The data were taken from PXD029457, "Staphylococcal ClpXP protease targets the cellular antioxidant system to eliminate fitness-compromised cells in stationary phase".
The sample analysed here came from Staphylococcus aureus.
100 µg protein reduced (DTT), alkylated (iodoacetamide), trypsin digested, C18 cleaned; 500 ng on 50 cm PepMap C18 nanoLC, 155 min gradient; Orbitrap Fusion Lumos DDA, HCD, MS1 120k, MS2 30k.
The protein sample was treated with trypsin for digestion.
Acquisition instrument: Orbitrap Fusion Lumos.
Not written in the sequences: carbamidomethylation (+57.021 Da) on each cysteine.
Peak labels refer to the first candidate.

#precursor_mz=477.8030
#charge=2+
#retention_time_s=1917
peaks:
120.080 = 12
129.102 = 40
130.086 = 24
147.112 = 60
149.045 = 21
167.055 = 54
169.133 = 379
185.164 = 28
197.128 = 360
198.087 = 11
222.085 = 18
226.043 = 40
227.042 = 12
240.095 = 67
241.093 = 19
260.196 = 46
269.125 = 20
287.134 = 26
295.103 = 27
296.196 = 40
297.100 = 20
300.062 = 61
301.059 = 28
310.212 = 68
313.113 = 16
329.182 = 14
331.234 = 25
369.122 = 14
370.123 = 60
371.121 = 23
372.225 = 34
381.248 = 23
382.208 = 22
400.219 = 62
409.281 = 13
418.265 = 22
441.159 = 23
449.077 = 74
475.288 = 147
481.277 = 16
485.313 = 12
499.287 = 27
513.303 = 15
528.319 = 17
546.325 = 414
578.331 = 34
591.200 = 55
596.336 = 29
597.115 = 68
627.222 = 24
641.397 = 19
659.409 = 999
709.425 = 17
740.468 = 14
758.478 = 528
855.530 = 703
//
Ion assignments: y(1) at 147.112; y(2) at 260.196; y(4) at 475.288; y(7) at 758.478; y(8) at 855.530; b(2) at 197.128; y(1)-H2O at 129.102; y(1)-NH3 at 130.086; y(7)-H2O at 740.468; a(2) at 169.133; int ITN at 329.182; int PGII at 381.248; int PGIITN at 596.336
Proposed sequence: VPGIITNIK, probability 90%
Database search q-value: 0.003; Source protein: Uncharacterized protein (A0A8F5DPL6); Position in protein: 61-69; Species: Staphylococcus aureus; Precursor neutral mass: 953.591 Da; Order not fixed by the main ion series: G3-I5, T6-N7